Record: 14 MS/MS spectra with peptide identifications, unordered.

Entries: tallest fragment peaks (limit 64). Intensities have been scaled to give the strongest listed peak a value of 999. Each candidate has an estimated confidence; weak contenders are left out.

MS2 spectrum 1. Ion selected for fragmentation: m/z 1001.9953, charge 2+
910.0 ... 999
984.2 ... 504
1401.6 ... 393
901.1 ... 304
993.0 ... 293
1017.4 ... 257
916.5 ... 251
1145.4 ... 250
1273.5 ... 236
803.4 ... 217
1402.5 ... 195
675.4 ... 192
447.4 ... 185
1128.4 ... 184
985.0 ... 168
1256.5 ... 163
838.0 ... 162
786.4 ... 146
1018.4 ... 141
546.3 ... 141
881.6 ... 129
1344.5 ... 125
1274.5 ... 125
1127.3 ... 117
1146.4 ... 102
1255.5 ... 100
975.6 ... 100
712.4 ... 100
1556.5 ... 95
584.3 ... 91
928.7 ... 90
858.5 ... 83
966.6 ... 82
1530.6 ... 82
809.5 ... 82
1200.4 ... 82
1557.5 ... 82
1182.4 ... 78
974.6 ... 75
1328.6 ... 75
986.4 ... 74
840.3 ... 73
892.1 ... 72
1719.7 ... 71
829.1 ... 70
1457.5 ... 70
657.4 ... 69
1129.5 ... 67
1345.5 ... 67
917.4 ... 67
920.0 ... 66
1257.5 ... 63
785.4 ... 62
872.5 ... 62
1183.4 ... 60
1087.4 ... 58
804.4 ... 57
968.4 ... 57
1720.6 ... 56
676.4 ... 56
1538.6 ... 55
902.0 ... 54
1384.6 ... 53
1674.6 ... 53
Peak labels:
447.4: y3
546.3: y4
584.3: b7-18
657.4: y5-18
675.4: y5
676.4: y5 M+1
712.4: b9-18
785.4: y6-18
786.4: y6-17
803.4: y6
804.4: y6 M+1
809.5: y14^2
838.0: y15^2
840.3: b10-18
858.5: b10
872.5: y16-18^2
881.6: y16^2
901.1: y17-18^2
910.0: y17^2
916.5: y7
917.4: y7 M+1
966.6: y18^2
968.4: b11-18
986.4: b11
993.0: parent-18^2
1017.4: y8
1018.4: y8 M+1
1087.4: b12
1128.4: y9-17
1129.5: y9-17 M+1
1145.4: y9
1146.4: y9 M+1
1182.4: b13-18
1200.4: b13
1255.5: y10-18
1256.5: y10-17
1257.5: y10-17 M+1
1273.5: y10
1274.5: y10 M+1
1328.6: b14
1344.5: y11
1345.5: y11 M+1
1384.6: y12-17
1401.6: y12
1402.5: y12 M+1
1457.5: b15
1530.6: y13
1538.6: b16-18
1556.5: b16
1557.5: b16 M+1
1674.6: y15
1719.7: b17
1720.6: b17 M+1
Ranking:
- AIGSGSEGAQQTLQEVYHK [0.99]
Precursor error: +0.2 ppm
Order not fixed by the main ion series: H18-K19

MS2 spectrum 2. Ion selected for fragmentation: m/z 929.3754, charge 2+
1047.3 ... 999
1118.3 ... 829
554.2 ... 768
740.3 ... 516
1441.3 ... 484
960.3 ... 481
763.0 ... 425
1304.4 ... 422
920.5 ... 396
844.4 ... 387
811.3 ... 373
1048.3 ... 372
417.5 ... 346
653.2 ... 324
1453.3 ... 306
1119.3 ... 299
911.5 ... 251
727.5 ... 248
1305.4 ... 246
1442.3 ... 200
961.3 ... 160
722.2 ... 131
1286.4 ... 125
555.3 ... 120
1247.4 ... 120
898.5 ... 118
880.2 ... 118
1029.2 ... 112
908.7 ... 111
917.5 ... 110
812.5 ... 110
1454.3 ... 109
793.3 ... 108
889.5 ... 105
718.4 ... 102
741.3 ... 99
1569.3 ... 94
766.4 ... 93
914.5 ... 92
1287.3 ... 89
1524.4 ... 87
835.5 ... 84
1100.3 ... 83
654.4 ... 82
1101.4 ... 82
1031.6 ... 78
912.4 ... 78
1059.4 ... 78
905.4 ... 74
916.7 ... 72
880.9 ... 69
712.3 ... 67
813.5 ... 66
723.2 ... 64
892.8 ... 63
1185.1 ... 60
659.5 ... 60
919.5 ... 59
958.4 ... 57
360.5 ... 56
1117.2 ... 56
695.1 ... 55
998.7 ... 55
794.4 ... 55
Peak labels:
554.2: y5 or b5
653.2: y6
654.4: y6 M+1
718.4: y14-18^2
722.2: b7-18
727.5: y14^2
740.3: y7 or b7
763.0: y15^2
793.3: b8-18 or y8-18
811.3: y8 or b8
844.4: y16^2
880.2: b9-18
898.5: b9
920.5: parent-18^2
960.3: y9
961.3: y9 M+1
1029.2: b10-18
1047.3: y10 or b10
1100.3: b11-18
1118.3: y11 or b11
1247.4: y12
1286.4: b13-18 or y13-18
1304.4: y13 or b13
1441.3: b14
1442.3: b14 M+1
1453.3: y14
1454.3: y14 M+1
1524.4: y15
1569.3: b16
Ranking:
- GLYAC[Methylthio]GEASC[Methylthio]ASVHGANR [0.99]
Precursor error: -3.4 ppm
Order not fixed by the main ion series: G1-L2, C5-G6, E7-S9, C10-S12, V13-H14, G15-A16, N17-R18

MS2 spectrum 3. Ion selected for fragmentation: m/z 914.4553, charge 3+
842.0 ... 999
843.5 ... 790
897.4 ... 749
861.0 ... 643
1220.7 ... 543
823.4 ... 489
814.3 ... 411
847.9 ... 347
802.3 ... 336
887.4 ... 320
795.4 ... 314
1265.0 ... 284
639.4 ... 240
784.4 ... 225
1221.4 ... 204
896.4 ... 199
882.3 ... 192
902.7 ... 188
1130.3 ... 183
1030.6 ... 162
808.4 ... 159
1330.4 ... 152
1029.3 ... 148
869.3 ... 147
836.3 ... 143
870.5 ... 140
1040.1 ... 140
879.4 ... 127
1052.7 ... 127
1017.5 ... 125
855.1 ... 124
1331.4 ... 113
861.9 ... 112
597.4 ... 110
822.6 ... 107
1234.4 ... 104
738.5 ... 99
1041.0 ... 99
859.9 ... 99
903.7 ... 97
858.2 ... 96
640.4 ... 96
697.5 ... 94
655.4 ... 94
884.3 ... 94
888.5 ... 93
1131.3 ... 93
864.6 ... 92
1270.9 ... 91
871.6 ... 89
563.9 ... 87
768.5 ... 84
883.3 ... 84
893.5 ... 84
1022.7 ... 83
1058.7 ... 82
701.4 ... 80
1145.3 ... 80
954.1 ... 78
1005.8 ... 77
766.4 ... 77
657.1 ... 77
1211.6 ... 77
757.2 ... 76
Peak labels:
639.4: y5
640.4: y5 M+1
795.4: y7
814.3: y22^3
847.9: y23^3 or b16-18^2
882.3: y8
883.3: y8 M+1
897.4: y16^2
954.1: y17^2
1029.3: y9
1040.1: y19^2
1130.3: y10
1131.3: y10 M+1
1211.6: y22-18^2
1220.7: y22^2
1270.9: y23^2
1330.4: y12
1331.4: y12 M+1
Ranking:
- LSTPTYGDLNHLVSLTM[Oxidation]SGVTTC[Methylthio]LR [0.90]
Precursor error: +7.5 ppm
Order not fixed by the main ion series: L1-S2, P4-Y6, G7-D8, N10-V13, S14-L15, G19-V20, T21-R25

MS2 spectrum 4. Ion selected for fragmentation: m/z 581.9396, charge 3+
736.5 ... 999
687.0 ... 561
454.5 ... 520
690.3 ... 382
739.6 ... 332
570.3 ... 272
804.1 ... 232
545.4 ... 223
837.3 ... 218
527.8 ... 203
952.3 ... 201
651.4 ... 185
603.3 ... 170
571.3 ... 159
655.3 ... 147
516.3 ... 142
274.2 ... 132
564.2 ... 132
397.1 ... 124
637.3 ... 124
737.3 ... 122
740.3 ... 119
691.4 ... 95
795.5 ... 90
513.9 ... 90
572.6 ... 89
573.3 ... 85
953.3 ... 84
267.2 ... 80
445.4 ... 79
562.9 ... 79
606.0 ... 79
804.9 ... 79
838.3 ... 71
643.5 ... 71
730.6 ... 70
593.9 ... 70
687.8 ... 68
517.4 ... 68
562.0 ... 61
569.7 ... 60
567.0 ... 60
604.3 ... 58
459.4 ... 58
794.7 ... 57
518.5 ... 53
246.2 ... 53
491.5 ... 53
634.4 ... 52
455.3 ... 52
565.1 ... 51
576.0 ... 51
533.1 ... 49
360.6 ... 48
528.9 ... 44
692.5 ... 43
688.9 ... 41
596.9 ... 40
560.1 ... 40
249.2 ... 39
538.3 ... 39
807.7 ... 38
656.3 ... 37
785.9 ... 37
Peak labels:
267.2: b2
397.1: b7^2
454.5: b8^2
516.3: y5
527.8: b9^2
545.4: y10^2
603.3: y6
604.3: y6 M+1
637.3: b6-18
655.3: b6
656.3: b6 M+1
690.3: y7
691.4: y7 M+1
739.6: y14^2
804.1: y15^2
837.3: y8
838.3: y8 M+1
952.3: y9
953.3: y9 M+1
Ranking:
- HETSSIHDFSSGVANR [0.99]
Precursor error: -0.1 ppm
Order not fixed by the main ion series: T3-I6, G12-R16

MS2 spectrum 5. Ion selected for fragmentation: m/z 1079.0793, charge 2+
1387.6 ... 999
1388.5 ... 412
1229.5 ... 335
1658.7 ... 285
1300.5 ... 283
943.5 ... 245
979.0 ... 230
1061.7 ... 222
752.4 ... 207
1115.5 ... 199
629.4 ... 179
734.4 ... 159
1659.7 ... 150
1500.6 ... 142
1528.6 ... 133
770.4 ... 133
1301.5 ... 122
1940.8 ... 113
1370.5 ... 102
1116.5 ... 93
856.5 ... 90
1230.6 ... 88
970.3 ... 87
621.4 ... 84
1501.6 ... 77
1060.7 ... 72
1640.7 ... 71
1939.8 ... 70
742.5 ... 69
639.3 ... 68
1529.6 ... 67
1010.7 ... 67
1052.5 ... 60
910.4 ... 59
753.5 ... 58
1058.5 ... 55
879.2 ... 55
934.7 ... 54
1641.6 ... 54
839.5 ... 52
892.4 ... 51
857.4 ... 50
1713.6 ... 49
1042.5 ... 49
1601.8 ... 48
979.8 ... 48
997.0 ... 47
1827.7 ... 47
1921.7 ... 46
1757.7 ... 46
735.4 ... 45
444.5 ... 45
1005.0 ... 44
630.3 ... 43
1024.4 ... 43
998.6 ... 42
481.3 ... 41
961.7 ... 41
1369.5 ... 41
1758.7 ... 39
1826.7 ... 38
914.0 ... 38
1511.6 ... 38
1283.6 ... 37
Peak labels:
481.3: b5-18
629.4: y6
630.3: y6 M+1
639.3: b7-18
752.4: b8-18
770.4: b8
856.5: y8
910.4: b10-18
943.5: y9
979.0: y20^2
1024.4: b11-18
1042.5: b11
1058.5: y10
1115.5: y11
1116.5: y11 M+1
1229.5: y12
1230.6: y12 M+1
1300.5: y13
1369.5: y14-18
1370.5: y14-17
1387.6: y14
1388.5: y14 M+1
1500.6: y15
1501.6: y15 M+1
1511.6: b16-17
1528.6: b16
1529.6: b16 M+1
1601.8: y16
1640.7: y17-18
1658.7: y17
1659.7: y17 M+1
1713.6: b18
1757.7: y18
1758.7: y18 M+1
1826.7: b19
1827.7: b19 M+1
Ranking:
- SIAQVGTISANGDSNIGQLIAK [0.99]
Precursor error: +0.2 ppm
Order not fixed by the main ion series: S1-I2, A3-Q4, N15-I16, G17-Q18, I20-K22

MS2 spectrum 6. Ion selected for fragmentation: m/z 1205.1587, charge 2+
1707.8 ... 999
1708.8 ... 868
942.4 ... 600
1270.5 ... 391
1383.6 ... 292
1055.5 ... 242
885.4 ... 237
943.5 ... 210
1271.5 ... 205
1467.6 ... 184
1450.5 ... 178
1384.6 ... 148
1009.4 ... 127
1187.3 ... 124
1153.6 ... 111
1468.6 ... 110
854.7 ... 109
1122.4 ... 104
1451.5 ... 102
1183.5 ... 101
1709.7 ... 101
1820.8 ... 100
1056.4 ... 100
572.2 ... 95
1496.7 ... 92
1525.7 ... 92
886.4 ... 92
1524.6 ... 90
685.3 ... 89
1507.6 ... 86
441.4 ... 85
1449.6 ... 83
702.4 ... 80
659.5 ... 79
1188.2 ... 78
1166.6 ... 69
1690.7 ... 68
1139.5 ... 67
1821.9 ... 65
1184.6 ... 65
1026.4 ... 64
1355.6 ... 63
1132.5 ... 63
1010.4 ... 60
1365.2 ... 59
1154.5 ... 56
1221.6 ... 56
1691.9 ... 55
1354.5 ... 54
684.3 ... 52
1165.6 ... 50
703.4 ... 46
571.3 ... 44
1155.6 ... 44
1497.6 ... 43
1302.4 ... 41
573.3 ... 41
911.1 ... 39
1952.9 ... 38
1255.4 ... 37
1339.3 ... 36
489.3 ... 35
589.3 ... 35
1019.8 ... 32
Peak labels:
489.3: y4
589.3: b5
685.3: b6-17
702.4: b6
703.4: b6 M+1
854.7: y16^2
885.4: y8
886.4: y8 M+1
911.1: y17^2
942.4: y9
943.5: y9 M+1
1009.4: b9-17
1010.4: b9-17 M+1
1026.4: b9
1055.5: y10
1056.4: y10 M+1
1122.4: b10-17
1139.5: b10
1165.6: y11-18
1166.6: y11-17
1183.5: y11
1184.6: y11 M+1
1270.5: y12
1271.5: y12 M+1
1354.5: b12
1383.6: y13
1384.6: y13 M+1
1449.6: b13-18
1450.5: b13-17
1451.5: b13-17 M+1
1467.6: b13
1468.6: b13 M+1
1496.7: y14
1497.6: y14 M+1
1507.6: b14-17
1524.6: b14
1525.7: b14 M+1
1690.7: y16-17
1691.9: y16-17 M+1
1707.8: y16
1708.8: y16 M+1
1820.8: y17
1821.9: y17 M+1
Ranking:
- QITDMLPNILSQLGPEGLTQLK [0.99]
Precursor error: +1.8 ppm
Order not fixed by the main ion series: Q1-M5, P7-N8, P15-L18, T19-K22

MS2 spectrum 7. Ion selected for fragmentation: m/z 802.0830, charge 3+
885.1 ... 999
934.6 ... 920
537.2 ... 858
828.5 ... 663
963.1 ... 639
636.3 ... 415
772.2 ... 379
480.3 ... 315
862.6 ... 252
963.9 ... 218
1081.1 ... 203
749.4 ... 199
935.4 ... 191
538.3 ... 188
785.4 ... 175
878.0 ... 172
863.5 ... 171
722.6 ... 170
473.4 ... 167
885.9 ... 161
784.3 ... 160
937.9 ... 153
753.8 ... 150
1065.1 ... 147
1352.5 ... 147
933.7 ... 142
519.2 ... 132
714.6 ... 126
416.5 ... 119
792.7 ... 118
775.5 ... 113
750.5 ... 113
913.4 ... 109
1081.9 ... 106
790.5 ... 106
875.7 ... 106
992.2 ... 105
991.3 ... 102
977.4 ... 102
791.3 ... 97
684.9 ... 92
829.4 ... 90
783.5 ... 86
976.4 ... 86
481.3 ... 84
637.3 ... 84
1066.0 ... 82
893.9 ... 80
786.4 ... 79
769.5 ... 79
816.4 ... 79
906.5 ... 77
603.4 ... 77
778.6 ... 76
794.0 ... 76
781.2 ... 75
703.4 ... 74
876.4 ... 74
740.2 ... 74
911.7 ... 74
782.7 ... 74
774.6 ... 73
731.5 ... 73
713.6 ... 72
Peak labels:
480.3: y4
481.3: y4 M+1
519.2: y5-18
537.2: y5
538.3: y5 M+1
636.3: y6
637.3: y6 M+1
703.4: y13^2
722.6: b14^2
731.5: y7-18
749.4: y7
750.5: y7 M+1
772.2: b15^2
778.6: y22^3
784.3: b8
828.5: b16^2
862.6: y8
863.5: y8 M+1
885.1: b17^2
934.6: b18^2
963.1: b19^2
1065.1: b21^2
Ranking:
- AIQDAEVGKSDISEVLLVGGM[Oxidation]TR [0.90]
Precursor error: -1.8 ppm
Order not fixed by the main ion series: I2-G8, K9-S10, D11-E14, G20-M21, T22-R23

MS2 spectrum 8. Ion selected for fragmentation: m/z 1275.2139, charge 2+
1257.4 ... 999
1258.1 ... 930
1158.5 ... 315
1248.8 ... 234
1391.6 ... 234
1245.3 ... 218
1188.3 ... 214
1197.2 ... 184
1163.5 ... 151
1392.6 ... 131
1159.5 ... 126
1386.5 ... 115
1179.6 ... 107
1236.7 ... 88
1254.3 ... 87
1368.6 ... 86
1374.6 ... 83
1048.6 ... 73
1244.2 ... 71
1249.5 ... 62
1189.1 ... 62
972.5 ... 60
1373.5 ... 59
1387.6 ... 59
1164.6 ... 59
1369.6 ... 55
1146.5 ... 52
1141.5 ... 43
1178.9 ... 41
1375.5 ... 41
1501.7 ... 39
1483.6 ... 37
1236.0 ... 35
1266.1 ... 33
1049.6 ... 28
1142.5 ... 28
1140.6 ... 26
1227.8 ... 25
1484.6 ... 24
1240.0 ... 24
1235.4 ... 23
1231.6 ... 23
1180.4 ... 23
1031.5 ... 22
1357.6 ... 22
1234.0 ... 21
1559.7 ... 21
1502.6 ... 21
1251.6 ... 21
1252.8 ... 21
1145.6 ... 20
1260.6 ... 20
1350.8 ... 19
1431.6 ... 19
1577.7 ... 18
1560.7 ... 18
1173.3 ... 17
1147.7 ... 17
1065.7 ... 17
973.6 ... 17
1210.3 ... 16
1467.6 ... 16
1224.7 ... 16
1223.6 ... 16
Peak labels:
972.5: y9
973.6: y9 M+1
1031.5: b9-17
1048.6: b9
1049.6: b9 M+1
1140.6: y11-18
1141.5: y11-17
1142.5: y11-17 M+1
1145.6: b10-18
1146.5: b10-17
1147.7: b10-17 M+1
1158.5: y11
1159.5: y11 M+1
1163.5: b10
1164.6: b10 M+1
1188.3: b22^2 or y22-18^2
1197.2: y22^2
1368.6: y13-18
1374.6: b12-17
1375.5: b12-17 M+1
1386.5: y13
1387.6: y13 M+1
1391.6: b12
1392.6: b12 M+1
1483.6: y14-18
1501.7: y14
1502.6: y14 M+1
1559.7: b14-18
1577.7: b14
Ranking:
- RRPLVIIAEDIDGEALSTLVVNR [0.90]
Precursor error: -8.0 ppm
Order not fixed by the main ion series: R2-E9, I11-D12, G13-E14, A15-R23

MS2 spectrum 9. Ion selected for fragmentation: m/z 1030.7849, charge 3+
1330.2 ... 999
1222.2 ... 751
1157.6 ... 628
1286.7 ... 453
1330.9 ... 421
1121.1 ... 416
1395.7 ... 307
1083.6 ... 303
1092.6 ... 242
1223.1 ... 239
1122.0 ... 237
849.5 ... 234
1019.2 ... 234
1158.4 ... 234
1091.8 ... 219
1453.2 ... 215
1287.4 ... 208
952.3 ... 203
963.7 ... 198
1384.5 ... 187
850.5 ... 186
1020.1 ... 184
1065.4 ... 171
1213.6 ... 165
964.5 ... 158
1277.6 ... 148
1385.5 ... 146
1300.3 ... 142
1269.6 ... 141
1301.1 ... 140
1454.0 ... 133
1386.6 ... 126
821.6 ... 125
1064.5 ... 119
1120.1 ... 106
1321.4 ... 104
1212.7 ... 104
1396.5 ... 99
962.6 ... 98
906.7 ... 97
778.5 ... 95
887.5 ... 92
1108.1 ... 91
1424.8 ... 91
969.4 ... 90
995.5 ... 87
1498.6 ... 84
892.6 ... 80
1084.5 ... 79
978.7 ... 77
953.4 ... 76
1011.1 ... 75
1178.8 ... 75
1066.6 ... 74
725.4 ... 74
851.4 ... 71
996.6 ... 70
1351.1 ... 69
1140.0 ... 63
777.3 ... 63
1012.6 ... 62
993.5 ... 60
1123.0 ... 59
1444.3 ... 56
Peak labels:
725.4: b13^2
777.3: b7
778.5: y6
821.6: y14^2
906.7: y16^2
969.4: y25^3
1157.6: y20^2
1222.2: y21^2
1286.7: y22^2
1330.2: y23^2
1395.7: y24^2
1444.3: y25-18^2
1453.2: y25^2
Ranking:
- NADMSEEMQQDAVDC[Methylthio]ATQALDKFNIEK [0.90]
Precursor error: +7.8 ppm
Order not fixed by the main ion series: N1-A2, M8-D11, A12-V13, D14-D21, K22-K27

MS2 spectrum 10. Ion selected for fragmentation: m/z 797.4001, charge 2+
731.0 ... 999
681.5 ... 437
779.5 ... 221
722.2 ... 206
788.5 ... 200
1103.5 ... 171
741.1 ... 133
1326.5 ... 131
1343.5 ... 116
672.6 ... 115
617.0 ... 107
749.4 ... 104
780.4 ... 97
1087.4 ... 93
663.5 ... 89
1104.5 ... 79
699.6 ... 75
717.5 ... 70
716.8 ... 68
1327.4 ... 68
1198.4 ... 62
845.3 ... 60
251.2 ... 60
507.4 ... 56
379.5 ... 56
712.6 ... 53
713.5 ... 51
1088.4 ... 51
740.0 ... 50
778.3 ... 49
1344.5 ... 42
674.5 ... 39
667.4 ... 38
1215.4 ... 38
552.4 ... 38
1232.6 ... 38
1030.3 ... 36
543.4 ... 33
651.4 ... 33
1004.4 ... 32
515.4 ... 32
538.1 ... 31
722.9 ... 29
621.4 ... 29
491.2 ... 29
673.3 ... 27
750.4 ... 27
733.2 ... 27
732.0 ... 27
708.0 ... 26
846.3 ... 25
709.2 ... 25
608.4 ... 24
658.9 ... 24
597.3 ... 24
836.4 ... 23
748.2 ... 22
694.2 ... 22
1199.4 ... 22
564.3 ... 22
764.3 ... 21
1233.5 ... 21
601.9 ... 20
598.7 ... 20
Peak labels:
251.2: b2
491.2: y4
507.4: b4
564.3: b5
617.0: b12^2
621.4: b6
663.5: y13-18^2
672.6: y13^2 or b13-18^2
681.5: b13^2
731.0: b14^2
741.1: y14^2
749.4: b7
750.4: b7 M+1
778.3: a8
845.3: y8
846.3: y8 M+1
1004.4: b10
1030.3: y10
1087.4: y11
1088.4: y11 M+1
1103.5: b11
1104.5: b11 M+1
1198.4: y12-17
1199.4: y12-17 M+1
1232.6: b12
1233.5: b12 M+1
1326.5: y13-17
1327.4: y13-17 M+1
1343.5: y13
Ranking:
- LHQQGGKGPTVEEVD [0.99]
Precursor error: +3.9 ppm
Order not fixed by the main ion series: G8-T10

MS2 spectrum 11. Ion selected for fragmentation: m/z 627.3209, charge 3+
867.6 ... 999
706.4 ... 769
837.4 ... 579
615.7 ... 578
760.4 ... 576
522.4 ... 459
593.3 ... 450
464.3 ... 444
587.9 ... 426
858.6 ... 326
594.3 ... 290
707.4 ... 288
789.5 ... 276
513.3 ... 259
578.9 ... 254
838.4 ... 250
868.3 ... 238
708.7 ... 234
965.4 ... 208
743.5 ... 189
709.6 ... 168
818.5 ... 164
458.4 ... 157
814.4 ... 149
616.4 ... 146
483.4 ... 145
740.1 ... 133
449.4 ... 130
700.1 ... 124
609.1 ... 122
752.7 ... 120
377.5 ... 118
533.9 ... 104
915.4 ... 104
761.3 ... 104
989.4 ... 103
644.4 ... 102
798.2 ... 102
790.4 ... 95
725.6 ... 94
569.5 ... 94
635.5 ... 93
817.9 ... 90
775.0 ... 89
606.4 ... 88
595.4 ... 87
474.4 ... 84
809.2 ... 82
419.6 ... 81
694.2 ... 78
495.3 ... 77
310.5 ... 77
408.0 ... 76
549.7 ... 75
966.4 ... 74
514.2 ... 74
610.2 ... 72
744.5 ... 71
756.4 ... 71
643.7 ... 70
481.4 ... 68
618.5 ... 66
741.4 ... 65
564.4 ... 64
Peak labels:
458.4: b9^2
464.3: y4
481.4: b5
483.4: y8^2
513.3: b10-18^2
522.4: b10^2
533.9: y9^2
569.5: y10^2
578.9: b11-18^2
587.9: b11^2
593.3: y5
643.7: y11^2
644.4: b12^2
706.4: y6
707.4: y6 M+1
708.7: b13^2
743.5: b14-18^2 or b7
752.7: b14^2
814.4: b8
817.9: b15^2
837.4: y7
838.4: y7 M+1
858.6: b16-18^2
867.6: b16^2
915.4: b9
965.4: y8
966.4: y8 M+1
Ranking:
- VGKPVIC[Methylthio]ATQMLESMVK [0.99]
Precursor error: -1.6 ppm
Order not fixed by the main ion series: V1-V5

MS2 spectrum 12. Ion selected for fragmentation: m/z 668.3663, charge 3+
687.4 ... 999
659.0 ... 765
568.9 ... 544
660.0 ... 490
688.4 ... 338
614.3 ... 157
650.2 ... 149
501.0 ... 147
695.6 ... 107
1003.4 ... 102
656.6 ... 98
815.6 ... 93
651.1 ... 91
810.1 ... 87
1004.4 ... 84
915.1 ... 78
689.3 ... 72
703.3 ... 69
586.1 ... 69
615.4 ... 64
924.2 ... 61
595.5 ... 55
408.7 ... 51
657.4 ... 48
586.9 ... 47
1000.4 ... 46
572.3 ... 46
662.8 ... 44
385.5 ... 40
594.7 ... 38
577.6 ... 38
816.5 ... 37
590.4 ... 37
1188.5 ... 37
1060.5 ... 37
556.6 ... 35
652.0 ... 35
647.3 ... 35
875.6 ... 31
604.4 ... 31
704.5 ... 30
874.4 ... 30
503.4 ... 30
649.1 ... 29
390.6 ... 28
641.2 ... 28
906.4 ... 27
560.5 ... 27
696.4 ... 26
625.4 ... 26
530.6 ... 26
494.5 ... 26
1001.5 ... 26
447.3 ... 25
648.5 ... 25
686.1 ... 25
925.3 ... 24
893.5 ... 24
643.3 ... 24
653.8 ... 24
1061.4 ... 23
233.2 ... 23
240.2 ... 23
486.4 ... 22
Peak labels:
486.4: b4
501.0: y10^2
572.3: y6-18
590.4: y6
614.3: b5
615.4: b5 M+1
650.2: b11-18^2 or b11-17^2
659.0: b11^2
687.4: y7
688.4: y7 M+1
695.6: y13^2
810.1: y15^2
815.6: y8
816.5: y8 M+1
924.2: y17^2
1000.4: y10
1001.5: y10 M+1
1003.4: b8
1060.5: b9
1061.4: b9 M+1
1188.5: b10
Ranking:
- RVETKPYEGQKPGTSGLR [0.90]
Precursor error: +8.7 ppm
Order not fixed by the main ion series: V2-E3, P6-E8, G13-R18

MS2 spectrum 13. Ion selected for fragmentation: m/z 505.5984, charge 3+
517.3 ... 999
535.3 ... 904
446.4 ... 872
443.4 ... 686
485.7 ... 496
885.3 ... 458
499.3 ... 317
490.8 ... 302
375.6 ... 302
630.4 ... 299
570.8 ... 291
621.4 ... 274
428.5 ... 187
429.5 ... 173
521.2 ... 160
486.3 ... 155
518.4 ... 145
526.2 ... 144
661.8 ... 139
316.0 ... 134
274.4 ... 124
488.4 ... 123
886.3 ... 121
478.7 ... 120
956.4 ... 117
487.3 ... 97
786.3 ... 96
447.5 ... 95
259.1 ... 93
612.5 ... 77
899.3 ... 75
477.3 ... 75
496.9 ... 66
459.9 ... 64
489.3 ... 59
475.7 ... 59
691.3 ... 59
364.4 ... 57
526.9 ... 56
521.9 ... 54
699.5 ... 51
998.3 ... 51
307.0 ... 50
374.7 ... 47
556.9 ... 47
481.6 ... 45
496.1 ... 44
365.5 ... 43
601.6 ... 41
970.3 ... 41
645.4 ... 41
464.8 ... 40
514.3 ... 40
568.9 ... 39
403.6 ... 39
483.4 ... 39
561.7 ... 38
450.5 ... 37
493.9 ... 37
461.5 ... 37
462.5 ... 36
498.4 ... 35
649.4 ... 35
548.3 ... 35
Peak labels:
274.4: y2
316.0: y6^2
375.6: y3
443.4: b8^2
446.4: y4
447.5: y4 M+1
490.8: b9-18^2
517.3: y5
518.4: y5 M+1
535.3: b10^2
570.8: b11^2
621.4: b12^2
630.4: y6
661.8: b13-18^2
786.3: b7
885.3: b8
886.3: b8 M+1
Ranking:
- SLHDALC[Methylthio]VLAATVR [0.99]
Precursor error: -0.7 ppm
Order not fixed by the main ion series: S1-C7, V13-R14

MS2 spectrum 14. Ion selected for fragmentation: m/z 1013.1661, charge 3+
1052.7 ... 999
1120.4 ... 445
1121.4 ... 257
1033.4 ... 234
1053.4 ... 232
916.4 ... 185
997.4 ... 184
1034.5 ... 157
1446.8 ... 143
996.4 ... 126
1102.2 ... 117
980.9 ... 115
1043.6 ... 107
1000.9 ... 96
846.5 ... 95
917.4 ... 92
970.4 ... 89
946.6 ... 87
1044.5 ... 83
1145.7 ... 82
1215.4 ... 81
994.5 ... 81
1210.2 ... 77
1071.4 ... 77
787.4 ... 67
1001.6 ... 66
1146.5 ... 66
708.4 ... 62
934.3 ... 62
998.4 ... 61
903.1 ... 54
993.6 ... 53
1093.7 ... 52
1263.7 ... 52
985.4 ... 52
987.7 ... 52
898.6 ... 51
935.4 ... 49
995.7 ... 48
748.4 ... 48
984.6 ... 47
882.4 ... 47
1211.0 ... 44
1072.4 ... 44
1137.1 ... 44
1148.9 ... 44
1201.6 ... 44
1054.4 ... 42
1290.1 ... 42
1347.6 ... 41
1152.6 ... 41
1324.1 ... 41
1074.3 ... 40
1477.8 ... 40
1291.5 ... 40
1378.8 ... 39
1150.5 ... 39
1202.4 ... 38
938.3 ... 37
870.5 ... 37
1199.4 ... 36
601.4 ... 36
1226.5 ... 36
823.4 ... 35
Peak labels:
601.4: b6-18
708.4: y6
748.4: b7
823.4: y7
846.5: y16^2
916.4: b9-18
917.4: b9-18 M+1
934.3: b9
1033.4: y9
1034.5: y9 M+1
1043.6: y20-18^2
1052.7: y20^2
1102.2: y21^2
1120.4: y10
1121.4: y10 M+1
1145.7: y22^2
1210.2: y23^2
Ranking:
- AFSEALESVPMALAENSGLSPIDTLTDMK [0.90]
Precursor error: +3.1 ppm
Order not fixed by the main ion series: A1-L6, P10-L13, A14-L19, P21-I22, T24-K29

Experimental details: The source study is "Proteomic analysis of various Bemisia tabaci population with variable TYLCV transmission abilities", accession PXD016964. Taxonomy: Bemisia tabaci. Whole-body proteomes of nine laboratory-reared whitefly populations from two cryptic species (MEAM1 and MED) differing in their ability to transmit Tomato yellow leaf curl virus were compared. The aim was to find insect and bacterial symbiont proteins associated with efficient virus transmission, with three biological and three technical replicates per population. Adults ground in liquid nitrogen, TCA-acetone precipitation, urea solubilisation, DTT reduction, MMTS blocking, trypsin digestion, SPE desalting; nanoLC C18 on LTQ Orbitrap Velos, top-10 DDA, triplicate injections with blanks. Sample conditions: material: whole adult insects; medium: cotton seedlings. The digestion used trypsin. The mass spectrometer used for acquisition was LTQ Orbitrap Velos. Fragment tolerance: 0.5 m/z.